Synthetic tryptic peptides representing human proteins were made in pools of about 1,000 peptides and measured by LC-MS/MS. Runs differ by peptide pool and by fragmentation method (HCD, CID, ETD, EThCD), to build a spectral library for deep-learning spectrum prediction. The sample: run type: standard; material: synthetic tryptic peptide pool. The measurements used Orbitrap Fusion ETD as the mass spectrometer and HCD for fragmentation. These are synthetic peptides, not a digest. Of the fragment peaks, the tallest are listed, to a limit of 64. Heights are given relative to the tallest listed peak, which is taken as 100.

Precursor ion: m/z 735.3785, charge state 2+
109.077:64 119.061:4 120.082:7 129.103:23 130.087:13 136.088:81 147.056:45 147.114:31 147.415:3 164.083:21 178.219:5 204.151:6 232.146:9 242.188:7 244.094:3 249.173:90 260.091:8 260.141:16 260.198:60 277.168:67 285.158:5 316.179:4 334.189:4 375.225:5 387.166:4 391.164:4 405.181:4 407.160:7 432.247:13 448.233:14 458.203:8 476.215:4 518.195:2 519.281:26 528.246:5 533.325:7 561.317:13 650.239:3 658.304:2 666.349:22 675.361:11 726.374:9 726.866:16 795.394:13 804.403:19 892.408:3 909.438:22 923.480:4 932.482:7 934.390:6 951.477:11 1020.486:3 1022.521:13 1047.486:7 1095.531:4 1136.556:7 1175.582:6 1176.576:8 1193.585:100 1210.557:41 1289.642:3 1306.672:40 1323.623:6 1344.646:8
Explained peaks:
1193.59 → y11
249.17 → a2
136.09 → a1
277.17 → b2
260.20 → y2
1210.56 → b11
1306.67 → y12
147.11 → y1
519.28 → y5
129.10 → y1-H2O
666.35 → y6
909.44 → y8
164.08 → b1
804.40 → b7
726.87 → p-NH3++
448.23 → b4
432.25 → y4
795.39 → y7
130.09 → y1-NH3
1022.52 → y9
561.32 → b5
675.36 → b6
951.48 → b8
726.37 → p-H2O++
1176.58 → y11-H2O 13C
260.09 → SGD internal
533.33 → a5
1136.56 → y10
120.08 → immonium F
242.19 → y2-H2O
407.16 → FSGD internal
1175.58 → y11-H2O
375.23 → y3
285.16 → IGN internal
334.19 → b3
316.18 → b3-H2O
391.16 → NEF internal
923.48 → a8
1095.53 → b10
244.09 → NE internal
1289.64 → y12-NH3
892.41 → y8-NH3
Match: (+26.02)-HIGNLNEFSGDLK
Match confidence: 60%
Lower-ranked matches: none